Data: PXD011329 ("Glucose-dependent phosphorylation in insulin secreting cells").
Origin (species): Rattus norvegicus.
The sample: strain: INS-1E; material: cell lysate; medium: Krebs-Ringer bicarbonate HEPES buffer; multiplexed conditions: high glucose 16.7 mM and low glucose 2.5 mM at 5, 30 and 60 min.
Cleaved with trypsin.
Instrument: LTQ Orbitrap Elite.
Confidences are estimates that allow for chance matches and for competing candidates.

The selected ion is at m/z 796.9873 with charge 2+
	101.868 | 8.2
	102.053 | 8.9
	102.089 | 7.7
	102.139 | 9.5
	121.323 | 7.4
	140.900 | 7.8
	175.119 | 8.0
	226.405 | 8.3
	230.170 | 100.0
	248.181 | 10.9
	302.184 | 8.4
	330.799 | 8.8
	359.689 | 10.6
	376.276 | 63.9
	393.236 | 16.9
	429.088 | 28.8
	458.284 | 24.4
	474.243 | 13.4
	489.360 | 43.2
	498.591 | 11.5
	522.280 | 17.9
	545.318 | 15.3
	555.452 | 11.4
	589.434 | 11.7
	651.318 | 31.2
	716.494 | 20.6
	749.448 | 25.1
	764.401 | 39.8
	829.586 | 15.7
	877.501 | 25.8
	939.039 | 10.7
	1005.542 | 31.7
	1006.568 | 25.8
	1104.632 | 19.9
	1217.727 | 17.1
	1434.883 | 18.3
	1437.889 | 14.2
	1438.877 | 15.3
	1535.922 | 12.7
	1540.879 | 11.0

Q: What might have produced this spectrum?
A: [+229.1629]-YEELLQVIK[+229.1629]
Chance of being right: 99%

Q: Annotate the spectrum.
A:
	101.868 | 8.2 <none>
	102.053 | 8.9 <none>
	102.089 | 7.7 <none>
	102.139 | 9.5 <none>
	121.323 | 7.4 <none>
	140.900 | 7.8 <none>
	175.119 | 8.0 <none>
	226.405 | 8.3 <none>
	230.170 | 100.0 <cleaved tag>
	248.181 | 10.9 <none>
	302.184 | 8.4 <none>
	330.799 | 8.8 <none>
	359.689 | 10.6 <none>
	376.276 | 63.9 <y1>
	393.236 | 16.9 <b1>
	429.088 | 28.8 <none>
	458.284 | 24.4 <none>
	474.243 | 13.4 <none>
	489.360 | 43.2 <y2>
	498.591 | 11.5 <none>
	522.280 | 17.9 <b2>
	545.318 | 15.3 <none>
	555.452 | 11.4 <none>
	589.434 | 11.7 <none>
	651.318 | 31.2 <b3>
	716.494 | 20.6 <y4>
	749.448 | 25.1 <none>
	764.401 | 39.8 <b4>
	829.586 | 15.7 <y5>
	877.501 | 25.8 <b5>
	939.039 | 10.7 <none>
	1005.542 | 31.7 <b6>
	1006.568 | 25.8 <none>
	1104.632 | 19.9 <b7>
	1217.727 | 17.1 <b8>
	1434.883 | 18.3 <none>
	1437.889 | 14.2 <none>
	1438.877 | 15.3 <none>
	1535.922 | 12.7 <none>
	1540.879 | 11.0 <none>

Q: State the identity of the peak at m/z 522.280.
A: The identity of the m/z 522.280 peak is b2: the first 2 residues (YE), charge 1+.

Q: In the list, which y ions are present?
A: y1, y2, y4 and y5.

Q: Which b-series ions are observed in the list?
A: b1, b2, b3, b4, b5, b6, b7 and b8.

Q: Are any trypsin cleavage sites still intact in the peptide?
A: Zero.